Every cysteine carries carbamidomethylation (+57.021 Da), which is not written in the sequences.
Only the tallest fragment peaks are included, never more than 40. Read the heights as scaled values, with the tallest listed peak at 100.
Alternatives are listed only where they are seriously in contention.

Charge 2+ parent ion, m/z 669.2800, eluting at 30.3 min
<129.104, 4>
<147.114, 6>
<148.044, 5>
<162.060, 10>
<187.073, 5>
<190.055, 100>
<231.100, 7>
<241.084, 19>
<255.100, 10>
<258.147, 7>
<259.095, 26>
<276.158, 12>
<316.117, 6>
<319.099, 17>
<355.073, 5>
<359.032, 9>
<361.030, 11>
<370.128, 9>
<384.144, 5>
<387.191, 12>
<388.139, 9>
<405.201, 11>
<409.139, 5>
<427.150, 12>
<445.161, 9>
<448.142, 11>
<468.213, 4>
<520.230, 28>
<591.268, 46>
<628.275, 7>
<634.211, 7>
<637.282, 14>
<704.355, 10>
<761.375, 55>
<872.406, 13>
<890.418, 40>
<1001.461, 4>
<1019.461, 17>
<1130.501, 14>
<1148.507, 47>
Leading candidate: (ac)-M(ox)EEEGLADEEK
Assignment confidence: 0.99
PTMs: acetylation on the N-terminus and oxidation on M1
Formula: C53H84N12O26S
Explained intensity: 91%
Cleavages seen: 10 of 10
Order taken from the database: none
Fragment assignments:
190.055	b1
761.375	y7
1148.507	y10
591.268	y5
890.418	y8
520.230	y4
259.095	internal EE
241.084	internal EE-H2O
1019.461	y9
319.099	b2
637.282	precursor-CH4SO(2+)
1130.501	y10-H2O
872.406	y8-H2O
276.158	y2
387.191	y3-H2O
405.201	y3
448.142	b3
255.100	b2-CH4SO
162.060	a1
704.355	y6
445.161	internal EEEG
370.128	internal EEE-H2O
388.139	internal EEE
258.147	y2-H2O
231.100	internal EE-CO
634.211	b5
147.114	y1
316.117	internal EEG
384.144	b3-CH4SO
187.073	internal EG
129.104	y1-H2O
1001.461	y9-H2O

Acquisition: The sample under study is from Homo sapiens. For these spectra the fragmentation method was HCD.